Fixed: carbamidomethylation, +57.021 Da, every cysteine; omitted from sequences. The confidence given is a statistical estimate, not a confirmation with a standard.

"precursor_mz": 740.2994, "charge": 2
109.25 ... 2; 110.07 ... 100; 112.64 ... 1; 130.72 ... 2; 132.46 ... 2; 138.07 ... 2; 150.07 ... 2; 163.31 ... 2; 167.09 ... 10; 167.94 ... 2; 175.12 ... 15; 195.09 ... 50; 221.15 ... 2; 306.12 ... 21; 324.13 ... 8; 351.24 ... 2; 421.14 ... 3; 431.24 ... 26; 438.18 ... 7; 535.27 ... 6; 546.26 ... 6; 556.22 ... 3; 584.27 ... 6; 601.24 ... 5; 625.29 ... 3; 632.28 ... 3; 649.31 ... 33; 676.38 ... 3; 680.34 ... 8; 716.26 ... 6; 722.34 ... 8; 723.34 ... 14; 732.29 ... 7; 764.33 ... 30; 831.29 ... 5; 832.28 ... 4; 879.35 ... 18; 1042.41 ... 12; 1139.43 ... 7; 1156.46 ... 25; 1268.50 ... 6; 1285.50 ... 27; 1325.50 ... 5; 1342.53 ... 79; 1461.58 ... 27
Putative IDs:
1. HGENYDDNSCLR (prob. 0.99)
Molecular formula: C58H86N20O24S
Precursor mass error: -0.1 ppm
Bond coverage: 9 of 11
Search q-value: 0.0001
Precursor neutral mass: 1478.584 Da
Residues whose order the peaks leave open: S9-L11
Matched peaks: 110.07 -> immonium H | 167.09 -> a2 | 175.12 -> y1 | 195.09 -> b2 | 306.12 -> b3-H2O | 324.13 -> b3 | 421.14 -> b4-NH3 | 438.18 -> b4 | 535.27 -> y4 | 601.24 -> b5 | 632.28 -> y5-NH3 | 649.31 -> y5 | 716.26 -> b6 | 764.33 -> y6 | 831.29 -> b7 | 879.35 -> y7 | 1042.41 -> y8 | 1139.43 -> y9-NH3 | 1156.46 -> y9 | 1285.50 -> y10 | 1325.50 -> y11-NH3 | 1342.53 -> y11

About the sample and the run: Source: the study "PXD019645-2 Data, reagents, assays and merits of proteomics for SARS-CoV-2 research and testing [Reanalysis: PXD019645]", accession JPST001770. Cleavage enzyme: trypsin. The mass spectrometer was Orbitrap Fusion Lumos.